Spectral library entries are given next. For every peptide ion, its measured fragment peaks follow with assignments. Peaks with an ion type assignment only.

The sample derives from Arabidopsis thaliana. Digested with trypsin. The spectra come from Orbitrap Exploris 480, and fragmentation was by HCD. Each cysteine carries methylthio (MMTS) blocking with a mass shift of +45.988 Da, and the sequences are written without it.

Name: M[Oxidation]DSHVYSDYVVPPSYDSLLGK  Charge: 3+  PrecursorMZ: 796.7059
1312.561 → 10 "b(11)"
1213.486 → 36 "b(10)"
1149.487 → 10 "b(10)-64"
1114.417 → 65 "b(9)"
1086.422 → 7 "a(9)"
1076.565 → 100 "y(10)"
1058.558 → 6 "y(10)-18"
1050.425 → 8 "b(9)-64"
979.512 → 25 "y(9)"
951.352 → 43 "b(8)"
882.462 → 12 "y(8)"
749.294 → 10 "b(6)"
663.300 → 6 "internal-PSYDSL"
586.230 → 18 "b(5)"
560.237 → 9 "internal-PPSYD"
557.711 → 6 "b(9)^2"
538.786 → 100 "y(10)^2"
490.260 → 21 "y(9)^2"
487.162 → 8 "b(4)"
476.178 → 12 "b(8)^2"
204.135 → 9 "y(2)"
187.108 → 6 "y(2)-17"
147.113 → 10 "y(1)"
136.076 → 55 "immonium Y"
130.087 → 8 "y(1)-17"
129.103 → 90 "y(1)-18"
ID confidence: 98%